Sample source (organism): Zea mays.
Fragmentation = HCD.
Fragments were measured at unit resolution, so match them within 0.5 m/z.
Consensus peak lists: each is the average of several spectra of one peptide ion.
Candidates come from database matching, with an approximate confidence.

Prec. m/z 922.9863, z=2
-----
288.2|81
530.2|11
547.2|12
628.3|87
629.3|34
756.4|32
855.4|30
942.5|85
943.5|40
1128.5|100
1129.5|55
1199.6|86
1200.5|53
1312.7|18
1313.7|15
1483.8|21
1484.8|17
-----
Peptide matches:
1. VYVGNLAWSVQPQDLR (confidence 99%)
Bonds covered: 9 of 15 | Order not fixed by the main ion series: V1-V3, G4-N5, P12-D14, L15-R16
Labelled peaks: 1128.5 -> y9; 628.3 -> y5; 1199.6 -> y10; 942.5 -> y8; 288.2 -> y2; 1129.5 -> y9 13C; 1200.5 -> y10 13C; 943.5 -> y8 13C; 629.3 -> y5 13C; 756.4 -> y6; 855.4 -> y7; 1483.8 -> y13; 1312.7 -> y11; 1484.8 -> y13 13C; 1313.7 -> y11 13C